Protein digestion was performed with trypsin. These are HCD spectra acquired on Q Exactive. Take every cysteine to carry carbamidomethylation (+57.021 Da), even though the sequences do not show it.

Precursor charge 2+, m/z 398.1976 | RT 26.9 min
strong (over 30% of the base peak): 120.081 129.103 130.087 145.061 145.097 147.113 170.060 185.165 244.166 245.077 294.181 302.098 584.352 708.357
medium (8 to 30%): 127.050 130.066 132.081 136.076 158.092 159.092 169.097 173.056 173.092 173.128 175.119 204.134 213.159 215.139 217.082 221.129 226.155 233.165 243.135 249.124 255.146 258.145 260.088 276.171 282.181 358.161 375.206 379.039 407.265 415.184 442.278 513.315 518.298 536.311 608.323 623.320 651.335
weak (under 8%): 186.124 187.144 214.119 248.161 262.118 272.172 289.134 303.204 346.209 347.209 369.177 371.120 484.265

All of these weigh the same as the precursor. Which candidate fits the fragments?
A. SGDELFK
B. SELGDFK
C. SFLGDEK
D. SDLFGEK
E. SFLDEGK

SGDELFK, candidate A.

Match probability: 0.99
Marked peaks: 129.103 y1-18, 147.113 y1, 294.181 y2, 120.081 immonium F, 130.087 y1-17, 145.061 b2, 302.098 internal GDE, 708.357 y6, 651.335 y5, 536.311 y4, 407.265 y3, 358.161 internal DEL, 260.088 b3, 518.298 y4-18, 127.050 b2-18, 276.171 y2-18, 415.184 internal GDEL, 371.120 b4-18